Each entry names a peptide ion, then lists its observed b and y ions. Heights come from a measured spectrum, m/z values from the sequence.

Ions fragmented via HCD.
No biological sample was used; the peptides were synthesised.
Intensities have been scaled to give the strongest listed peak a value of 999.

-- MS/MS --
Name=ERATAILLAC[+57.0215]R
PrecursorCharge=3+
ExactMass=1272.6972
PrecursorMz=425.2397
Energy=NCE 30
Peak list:
175.12 ... 160 = y1
203.60 ... 10 = y3(2+)
260.14 ... 70 = y4(2+)
286.15 ... 10 = b2
335.15 ... 150 = y2
406.19 ... 809 = y3
458.24 ... 40 = b4
519.27 ... 999 = y4
529.27 ... 759 = b5
632.35 ... 480 = y5
642.36 ... 909 = b6
755.44 ... 350 = b7

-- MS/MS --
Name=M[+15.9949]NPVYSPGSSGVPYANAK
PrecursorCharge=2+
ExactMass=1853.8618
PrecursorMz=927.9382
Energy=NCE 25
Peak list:
147.11 ... 20 = y1
218.15 ... 30 = y2
262.09 ... 360 = b2
332.19 ... 90 = y3
359.14 ... 80 = b3
403.23 ... 60 = y4
458.21 ... 549 = b4
566.29 ... 20 = y5
574.29 ... 40 = y12(2+)
617.81 ... 20 = y13(2+)
621.27 ... 300 = b5
663.35 ... 759 = y6
699.34 ... 10 = y14(2+)
708.30 ... 330 = b6
762.41 ... 20 = y7
797.40 ... 589 = y16(2+)
819.44 ... 70 = y8
854.42 ... 10 = y17(2+)
906.47 ... 60 = y9
949.41 ... 20 = b9
993.50 ... 30 = y10
1036.44 ... 10 = b10
1050.52 ... 60 = y11
1147.57 ... 999 = y12
1192.53 ... 140 = b12
1234.61 ... 669 = y13
1397.67 ... 350 = y14
1496.74 ... 30 = y15
1523.68 ... 10 = b15
1593.79 ... 120 = y16

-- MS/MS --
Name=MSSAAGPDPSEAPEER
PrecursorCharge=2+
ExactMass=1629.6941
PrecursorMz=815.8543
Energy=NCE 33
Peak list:
175.12 ... 60 = y1
219.08 ... 50 = b2
304.16 ... 80 = y2
306.11 ... 40 = b3
377.15 ... 40 = b4
448.19 ... 30 = b5
457.71 ... 130 = y8(2+)
505.21 ... 20 = b6
530.26 ... 190 = y4
563.75 ... 60 = y10(2+)
592.26 ... 70 = y11(2+)
601.29 ... 180 = y5
627.78 ... 40 = y12(2+)
717.29 ... 20 = b8
730.34 ... 50 = y6
817.37 ... 50 = y7
914.42 ... 999 = y8
1029.45 ... 50 = y9
1126.50 ... 260 = y10
1183.52 ... 400 = y11
1254.56 ... 160 = y12
1325.60 ... 20 = y13
1412.63 ... 20 = y14

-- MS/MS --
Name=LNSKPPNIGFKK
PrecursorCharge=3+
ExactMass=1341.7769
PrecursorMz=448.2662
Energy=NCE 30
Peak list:
147.11 ... 190 = y1
228.13 ... 50 = b2
270.66 ... 80 = b5(2+)
275.21 ... 140 = y2
296.69 ... 70 = y5(2+)
319.19 ... 50 = b6(2+)
376.21 ... 70 = b7(2+)
402.24 ... 140 = y7(2+)
422.28 ... 60 = y3
443.26 ... 220 = b4
450.77 ... 679 = y8(2+)
479.30 ... 779 = y4
540.31 ... 80 = b5
558.33 ... 30 = y10(2+)
592.38 ... 310 = y5
615.35 ... 130 = y11(2+)
706.42 ... 180 = y6
751.41 ... 200 = b7
803.48 ... 270 = y7
900.53 ... 999 = y8

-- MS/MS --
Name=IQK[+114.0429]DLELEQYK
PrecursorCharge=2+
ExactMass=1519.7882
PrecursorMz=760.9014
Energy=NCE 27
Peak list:
147.11 ... 120 = y1
242.15 ... 410 = b2
310.18 ... 210 = y2
438.23 ... 150 = y3
484.29 ... 280 = b3
567.28 ... 200 = y4
599.31 ... 100 = b4
640.33 ... 470 = y9(2+)
680.36 ... 270 = y5
704.36 ... 490 = y10(2+)
712.40 ... 50 = b5
809.40 ... 290 = y6
841.44 ... 100 = b6
922.49 ... 280 = y7
954.53 ... 100 = b7
1037.52 ... 719 = y8
1083.57 ... 100 = b8
1211.63 ... 90 = b9
1279.65 ... 999 = y9
1374.69 ... 50 = b10
1407.71 ... 30 = y10

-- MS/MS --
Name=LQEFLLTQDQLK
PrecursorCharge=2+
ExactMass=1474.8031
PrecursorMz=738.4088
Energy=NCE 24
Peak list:
147.11 ... 90 = y1
242.15 ... 899 = b2
260.20 ... 50 = y2
371.19 ... 420 = b3
388.26 ... 50 = y3
479.78 ... 10 = y8(2+)
503.28 ... 210 = y4
518.26 ... 230 = b4
617.84 ... 20 = y10(2+)
631.34 ... 430 = y5
681.87 ... 110 = y11(2+)
732.39 ... 849 = y6
744.43 ... 150 = b6
845.47 ... 839 = y7
958.56 ... 480 = y8
973.54 ... 20 = b8
1088.56 ... 30 = b9
1105.63 ... 490 = y9
1234.67 ... 999 = y10
1329.70 ... 30 = b11

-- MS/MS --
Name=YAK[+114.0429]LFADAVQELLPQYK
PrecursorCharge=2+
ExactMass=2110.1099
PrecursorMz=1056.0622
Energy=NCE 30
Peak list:
235.11 ... 10 = b2
310.18 ... 90 = y2
438.23 ... 30 = y3
477.25 ... 360 = b3
535.29 ... 999 = y4
590.33 ... 210 = b4
648.37 ... 130 = y5
737.40 ... 110 = b5
761.46 ... 40 = y6
808.44 ... 90 = b6
890.50 ... 80 = y7
923.46 ... 40 = b7
939.01 ... 60 = y15(2+)
994.50 ... 50 = b8
1018.56 ... 130 = y8
1093.57 ... 70 = b9
1117.63 ... 100 = y9
1188.66 ... 90 = y10
1221.63 ... 30 = b10
1303.69 ... 130 = y11
1374.73 ... 200 = y12
1463.75 ... 50 = b12
1521.79 ... 250 = y13
1576.84 ... 70 = b13
1634.88 ... 140 = y14

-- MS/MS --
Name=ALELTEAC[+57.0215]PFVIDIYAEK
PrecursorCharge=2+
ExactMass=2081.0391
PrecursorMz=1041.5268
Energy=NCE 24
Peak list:
147.11 ... 40 = y1
185.13 ... 160 = b2
276.16 ... 40 = y2
314.17 ... 400 = b3
347.19 ... 110 = y3
427.26 ... 160 = b4
510.26 ... 210 = y4
528.30 ... 170 = b5
623.34 ... 70 = y5
657.35 ... 160 = b6
677.84 ... 30 = y11(2+)
728.38 ... 260 = b7
738.37 ... 180 = y6
828.40 ... 30 = y14(2+)
851.45 ... 190 = y7
884.94 ... 50 = y15(2+)
888.41 ... 210 = b8
949.47 ... 30 = y16(2+)
950.52 ... 60 = y8
1097.59 ... 30 = y9
1132.53 ... 20 = b10
1194.64 ... 999 = y10
1231.60 ... 50 = b11
1344.69 ... 30 = b12
1354.67 ... 649 = y11
1425.71 ... 430 = y12
1459.71 ... 10 = b13
1554.75 ... 260 = y13
1572.80 ... 10 = b14
1655.80 ... 240 = y14
1735.86 ... 10 = b15
1768.88 ... 30 = y15

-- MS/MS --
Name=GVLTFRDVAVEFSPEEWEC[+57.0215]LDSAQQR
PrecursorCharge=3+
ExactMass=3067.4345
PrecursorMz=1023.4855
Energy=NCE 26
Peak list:
175.12 ... 110 = y1
303.18 ... 150 = y2
431.24 ... 180 = y3
502.27 ... 230 = y4
589.31 ... 350 = y5
594.32 ... 80 = b11(2+)
704.33 ... 539 = y6
817.42 ... 280 = y7
824.36 ... 999 = y13(2+)
867.87 ... 240 = y14(2+)
888.49 ... 80 = b8
959.53 ... 240 = b9
977.45 ... 509 = y8
981.98 ... 60 = b17(2+)
1058.60 ... 579 = b10
1106.49 ... 450 = y9
1187.64 ... 370 = b11
1292.57 ... 370 = y10
1334.71 ... 230 = b12
1421.74 ... 669 = b13
1647.71 ... 300 = y13

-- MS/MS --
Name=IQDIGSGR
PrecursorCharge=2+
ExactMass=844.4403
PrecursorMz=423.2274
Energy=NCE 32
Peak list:
175.12 ... 290 = y1
232.14 ... 60 = y2
242.15 ... 170 = b2
319.17 ... 50 = y3
357.18 ... 130 = b3
376.19 ... 470 = y4
489.28 ... 579 = y5
604.30 ... 999 = y6
732.36 ... 320 = y7

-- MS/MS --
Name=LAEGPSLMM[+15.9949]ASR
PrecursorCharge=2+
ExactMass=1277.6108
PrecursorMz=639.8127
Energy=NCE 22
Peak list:
175.12 ... 50 = y1
185.13 ... 480 = b2
262.15 ... 80 = y2
314.17 ... 280 = b3
333.19 ... 90 = y3
371.19 ... 300 = b4
454.72 ... 290 = y8(2+)
480.22 ... 130 = y4
483.23 ... 330 = y9(2+)
547.75 ... 999 = y10(2+)
555.28 ... 40 = b6
583.27 ... 300 = y11(2+)
611.26 ... 390 = y5
668.36 ... 110 = b7
724.35 ... 90 = y6
799.40 ... 20 = b8
811.38 ... 70 = y7
908.43 ... 639 = y8
946.44 ... 20 = b9
965.45 ... 609 = y9
1017.47 ... 40 = b10
1094.50 ... 220 = y10
1165.53 ... 50 = y11